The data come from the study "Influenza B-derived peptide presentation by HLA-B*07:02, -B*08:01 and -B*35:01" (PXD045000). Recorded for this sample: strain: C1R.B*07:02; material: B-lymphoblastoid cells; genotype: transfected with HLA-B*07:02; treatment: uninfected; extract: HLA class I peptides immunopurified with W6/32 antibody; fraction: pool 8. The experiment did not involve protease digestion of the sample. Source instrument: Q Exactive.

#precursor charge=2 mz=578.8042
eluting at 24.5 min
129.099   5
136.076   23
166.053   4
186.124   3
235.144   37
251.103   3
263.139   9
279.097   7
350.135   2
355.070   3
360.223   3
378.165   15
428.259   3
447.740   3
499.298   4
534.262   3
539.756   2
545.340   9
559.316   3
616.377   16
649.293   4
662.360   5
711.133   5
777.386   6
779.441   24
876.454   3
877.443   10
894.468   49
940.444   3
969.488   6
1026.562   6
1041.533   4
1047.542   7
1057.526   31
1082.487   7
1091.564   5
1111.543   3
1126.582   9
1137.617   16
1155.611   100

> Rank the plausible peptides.
1) VYDYAGKNKV (confident)

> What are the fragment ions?
136.076 = imm Y, 186.124 = int(GK), 235.144 = a2, 251.103 = int(YD-CO), 263.139 = b2, 279.097 = int(YD), 350.135 = int(DYA), 360.223 = y3, 378.165 = b3, 428.259 = int(GKNK), 447.740 = y8^2, 545.340 = y5, 616.377 = y6, 779.441 = y7, 876.454 = y8-H2O, 877.443 = y8-NH3, 894.468 = y8, 1057.526 = y9